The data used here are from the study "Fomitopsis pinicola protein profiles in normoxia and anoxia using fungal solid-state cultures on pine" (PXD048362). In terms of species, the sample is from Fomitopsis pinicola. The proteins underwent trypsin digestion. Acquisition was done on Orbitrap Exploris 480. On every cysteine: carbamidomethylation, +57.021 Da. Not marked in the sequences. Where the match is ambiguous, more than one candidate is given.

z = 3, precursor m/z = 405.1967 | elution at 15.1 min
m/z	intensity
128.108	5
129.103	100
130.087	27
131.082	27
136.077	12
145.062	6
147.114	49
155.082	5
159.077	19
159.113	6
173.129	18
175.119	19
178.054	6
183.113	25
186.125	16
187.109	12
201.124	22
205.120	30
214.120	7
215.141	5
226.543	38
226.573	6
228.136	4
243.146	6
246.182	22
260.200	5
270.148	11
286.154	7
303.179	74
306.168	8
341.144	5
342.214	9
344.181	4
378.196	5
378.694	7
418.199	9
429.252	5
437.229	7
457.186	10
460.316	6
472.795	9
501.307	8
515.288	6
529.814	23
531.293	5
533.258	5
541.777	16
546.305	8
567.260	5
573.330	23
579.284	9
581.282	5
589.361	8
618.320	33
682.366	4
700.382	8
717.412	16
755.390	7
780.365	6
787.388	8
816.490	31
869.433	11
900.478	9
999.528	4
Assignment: MGGVNHSLDQR 99%
Observed mass: 1212.568 Da
Order not shown by the fragments: G2-V4
Peak assignments: 175.119 [y1], 214.120 [int. GGV], 286.154 [y2-NH3], 303.179 [y2], 378.196 [y6 2+], 418.199 [y3], 531.293 [y4], 533.258 [y10-NH3 2+], 541.777 [y10 2+], 618.320 [y5], 755.390 [y6], 869.433 [y7]